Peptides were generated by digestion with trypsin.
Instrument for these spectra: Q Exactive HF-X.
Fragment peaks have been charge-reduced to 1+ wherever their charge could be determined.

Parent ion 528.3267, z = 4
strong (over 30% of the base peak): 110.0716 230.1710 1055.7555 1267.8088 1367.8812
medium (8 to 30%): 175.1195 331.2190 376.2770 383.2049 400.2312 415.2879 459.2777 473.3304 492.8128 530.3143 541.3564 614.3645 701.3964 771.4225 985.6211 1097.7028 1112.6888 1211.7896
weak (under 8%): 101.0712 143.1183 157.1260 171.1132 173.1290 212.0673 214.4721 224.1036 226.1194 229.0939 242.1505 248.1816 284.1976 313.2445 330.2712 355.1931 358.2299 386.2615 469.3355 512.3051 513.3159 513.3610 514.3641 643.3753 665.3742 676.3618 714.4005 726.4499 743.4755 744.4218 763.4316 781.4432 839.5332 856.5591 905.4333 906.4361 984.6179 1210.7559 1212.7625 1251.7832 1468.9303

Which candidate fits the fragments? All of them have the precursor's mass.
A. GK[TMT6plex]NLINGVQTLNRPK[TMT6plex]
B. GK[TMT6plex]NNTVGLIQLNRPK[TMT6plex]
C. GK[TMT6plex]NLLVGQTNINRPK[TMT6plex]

B fits best. Matched b and y ions: 6 for A, 11 for B and 5 for C.

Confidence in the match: confident
Fragment assignments:
  1267.81 y9
  230.17 intact tag
  1097.70 y7
  415.29 b2
  473.33 y2
  376.28 y1
  492.81 y6^2+
  856.56 y5
  512.31 b3-NH3
  643.38 b4
  984.62 y6
  726.45 y4-NH3
  743.48 y4
  284.20 internal-GLI
  744.42 b5
  839.53 y5-NH3
  101.07 Imm-Q